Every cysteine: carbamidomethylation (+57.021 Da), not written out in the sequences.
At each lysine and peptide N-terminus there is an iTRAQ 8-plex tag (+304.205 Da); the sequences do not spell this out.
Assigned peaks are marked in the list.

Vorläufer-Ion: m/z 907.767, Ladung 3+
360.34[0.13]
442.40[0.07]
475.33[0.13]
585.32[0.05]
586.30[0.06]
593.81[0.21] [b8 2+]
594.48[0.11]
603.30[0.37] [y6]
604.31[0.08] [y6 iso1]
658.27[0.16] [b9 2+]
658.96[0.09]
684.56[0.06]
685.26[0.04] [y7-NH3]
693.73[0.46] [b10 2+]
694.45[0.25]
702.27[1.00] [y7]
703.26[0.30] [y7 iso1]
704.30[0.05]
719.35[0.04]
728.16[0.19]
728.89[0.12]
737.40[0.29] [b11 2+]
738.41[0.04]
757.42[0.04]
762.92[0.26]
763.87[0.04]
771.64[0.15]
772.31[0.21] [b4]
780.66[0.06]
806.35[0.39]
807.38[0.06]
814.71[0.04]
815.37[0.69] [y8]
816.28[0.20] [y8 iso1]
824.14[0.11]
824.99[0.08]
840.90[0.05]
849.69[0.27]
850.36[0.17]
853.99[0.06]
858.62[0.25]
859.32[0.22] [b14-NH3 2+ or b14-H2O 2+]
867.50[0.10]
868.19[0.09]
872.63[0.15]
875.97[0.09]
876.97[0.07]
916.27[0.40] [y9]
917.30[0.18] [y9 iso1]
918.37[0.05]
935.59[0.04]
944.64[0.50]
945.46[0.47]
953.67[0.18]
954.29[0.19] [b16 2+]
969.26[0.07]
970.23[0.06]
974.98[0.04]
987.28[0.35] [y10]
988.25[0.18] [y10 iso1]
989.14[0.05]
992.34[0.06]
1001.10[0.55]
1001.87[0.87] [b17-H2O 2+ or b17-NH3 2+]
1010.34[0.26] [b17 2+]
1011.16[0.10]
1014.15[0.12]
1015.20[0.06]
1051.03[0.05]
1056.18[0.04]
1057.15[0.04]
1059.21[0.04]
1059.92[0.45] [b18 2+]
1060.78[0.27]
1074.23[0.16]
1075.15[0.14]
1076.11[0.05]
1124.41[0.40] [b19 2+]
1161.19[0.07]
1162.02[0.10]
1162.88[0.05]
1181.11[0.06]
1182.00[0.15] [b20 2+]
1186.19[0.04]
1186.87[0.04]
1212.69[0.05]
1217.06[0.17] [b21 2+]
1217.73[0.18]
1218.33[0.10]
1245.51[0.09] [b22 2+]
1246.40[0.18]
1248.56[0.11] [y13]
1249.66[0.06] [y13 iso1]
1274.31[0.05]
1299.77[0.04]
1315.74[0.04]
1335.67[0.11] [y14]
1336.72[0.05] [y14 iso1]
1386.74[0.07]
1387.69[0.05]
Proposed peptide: HSQDLEGDEASSSSATIVQDAGGR
Confidence in the match: 99%
Not ruled out: none found
Modified residues: only the fixed ones
Formula: C102[13C]7H177N34[15N]O46
Calculated monoisotopic mass: 2720.2792 Da
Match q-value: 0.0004
Source protein: Nesprin-2 (Syne2, A0A8I5ZNW6)
Location: 4143-4166
Order not fixed by the main ion series: H1-D4, L5-D8, G23-R24

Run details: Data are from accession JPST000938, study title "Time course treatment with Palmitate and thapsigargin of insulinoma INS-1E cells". The sample was prepared from Rattus rattus. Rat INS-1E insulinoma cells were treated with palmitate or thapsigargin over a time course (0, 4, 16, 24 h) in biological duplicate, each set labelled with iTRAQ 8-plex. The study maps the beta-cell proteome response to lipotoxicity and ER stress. Conditions of this sample: material: INS-1E insulinoma cells; strain: INS-1E. Cleaved with trypsin. Instrument = LTQ Orbitrap Velos; fragmentation = CID. MS2 resolution: low (0.5 m/z tolerance).